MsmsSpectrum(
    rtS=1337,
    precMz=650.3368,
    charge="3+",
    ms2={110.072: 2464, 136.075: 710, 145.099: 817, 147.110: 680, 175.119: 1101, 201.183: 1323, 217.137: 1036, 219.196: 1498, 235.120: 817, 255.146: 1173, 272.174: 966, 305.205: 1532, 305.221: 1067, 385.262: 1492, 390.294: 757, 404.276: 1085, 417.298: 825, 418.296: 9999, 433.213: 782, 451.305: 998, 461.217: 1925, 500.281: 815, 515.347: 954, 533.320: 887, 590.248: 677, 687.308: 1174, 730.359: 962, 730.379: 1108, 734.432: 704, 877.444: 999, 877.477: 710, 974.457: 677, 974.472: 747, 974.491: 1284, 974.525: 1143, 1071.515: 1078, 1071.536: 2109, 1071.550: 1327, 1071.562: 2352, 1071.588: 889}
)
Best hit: [iTRAQ8plex]-IPPHEPPFTEDLPR (confidence 0.99)
Molecular formula: C83[13C]7H137N22[15N]O25; Share of listed intensity explained: 54%; Bond coverage: 10 of 13; Protein match: PRISE-like Rossmann-fold domain-containing protein (Ahy_A05g022481, A0A445D0U4); Order not fixed by the main ion series: P3-E5, T9-E10
Fragment ions: 110.07 immonium H, 175.12 y1+, 235.12 int PH, 255.15 y2-NH3+, 272.17 y2+, 385.26 y3+, 390.29 a1+, 418.30 b1+, 461.22 int PPHE, 500.28 y4+, 515.35 b2+, 590.25 int PFTED, 687.31 int PPFTED, 730.38 y6+, 877.44 y7+, 974.49 y8+, 1071.55 y9+

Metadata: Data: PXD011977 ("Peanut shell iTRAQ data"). Sample source (organism): Arachis hypogaea. The proteins had been digested by trypsin. These spectra were measured on TripleTOF 5600.